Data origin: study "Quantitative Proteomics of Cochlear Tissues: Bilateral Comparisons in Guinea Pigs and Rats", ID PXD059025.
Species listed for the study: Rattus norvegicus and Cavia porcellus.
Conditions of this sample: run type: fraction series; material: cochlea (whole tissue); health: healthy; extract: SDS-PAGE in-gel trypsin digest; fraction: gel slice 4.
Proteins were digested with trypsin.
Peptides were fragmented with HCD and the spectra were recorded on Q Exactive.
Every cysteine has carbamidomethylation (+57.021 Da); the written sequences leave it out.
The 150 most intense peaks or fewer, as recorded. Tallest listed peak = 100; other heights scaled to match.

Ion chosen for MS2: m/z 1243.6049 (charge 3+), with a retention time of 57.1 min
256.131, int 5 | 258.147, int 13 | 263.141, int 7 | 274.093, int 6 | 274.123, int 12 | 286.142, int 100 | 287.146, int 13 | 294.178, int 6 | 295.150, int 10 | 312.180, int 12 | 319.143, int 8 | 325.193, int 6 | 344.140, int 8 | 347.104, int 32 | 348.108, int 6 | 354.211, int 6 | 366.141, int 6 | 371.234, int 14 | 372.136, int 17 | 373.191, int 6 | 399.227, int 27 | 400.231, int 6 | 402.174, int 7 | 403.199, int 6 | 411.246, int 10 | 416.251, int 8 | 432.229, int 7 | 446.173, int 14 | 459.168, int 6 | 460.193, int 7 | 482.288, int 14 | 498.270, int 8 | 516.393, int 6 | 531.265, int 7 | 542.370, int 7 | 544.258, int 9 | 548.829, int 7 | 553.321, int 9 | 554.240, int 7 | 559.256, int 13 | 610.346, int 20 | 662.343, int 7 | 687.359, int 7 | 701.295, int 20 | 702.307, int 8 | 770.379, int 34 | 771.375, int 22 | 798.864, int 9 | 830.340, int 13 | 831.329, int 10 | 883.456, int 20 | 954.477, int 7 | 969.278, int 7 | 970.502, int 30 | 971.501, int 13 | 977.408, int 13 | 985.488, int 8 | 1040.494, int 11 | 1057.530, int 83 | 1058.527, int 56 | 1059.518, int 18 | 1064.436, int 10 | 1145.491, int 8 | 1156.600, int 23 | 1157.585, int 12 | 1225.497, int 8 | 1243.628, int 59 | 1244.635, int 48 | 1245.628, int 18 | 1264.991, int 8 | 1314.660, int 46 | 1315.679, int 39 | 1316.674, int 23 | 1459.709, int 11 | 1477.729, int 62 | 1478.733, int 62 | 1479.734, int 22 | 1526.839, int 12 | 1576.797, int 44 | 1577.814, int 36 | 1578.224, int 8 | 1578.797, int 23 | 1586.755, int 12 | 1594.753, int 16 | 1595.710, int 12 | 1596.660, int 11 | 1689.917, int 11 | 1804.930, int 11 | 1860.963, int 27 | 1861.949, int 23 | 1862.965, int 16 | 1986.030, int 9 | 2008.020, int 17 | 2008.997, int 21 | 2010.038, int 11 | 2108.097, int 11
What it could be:
1. ADVLCPGGCSLEEFSVFGNIVYASVSSICGAAVHR [0.99]
Chemical formula: C161H250N44O52S3
Mass error: +13.3 ppm
Bond coverage: 18 of 34
Protein match: Cochlin (Coch, A0ABK0LJ20)
Position in protein: 71-105
Measured neutral mass: 3727.793 Da
Order not shown by the fragments: A1-V3, P6-V16, G18-I20, A23-S24, H34-R35
Matched peaks:
a3 258.147
int. VY 263.141
int. LC 274.123
b3 286.142
b3 13C 287.146
y2-NH3 295.150
y2 312.180
int. FGN 319.143
a4 371.234
int. CPGG 372.136
int. VLC 373.191
b4 399.227
b4 13C 400.231
y3 411.246
int. FGNI 432.229
int. PGGCS 459.168
y4 482.288
a5 531.265
y5 553.321
b5 559.256
y6 610.346
y7 770.379
y8 883.456
y9 970.502
y9 13C 971.501
y10-NH3 1040.494
y10 1057.530
y10 13C 1058.527
y11 1156.600
y13 1314.660
y14-H2O 1459.709
y14 1477.729
y14 13C 1478.733
y14 13C2 1479.734
y15 1576.797
y15 13C 1577.814
y18 1860.963
y19 2008.020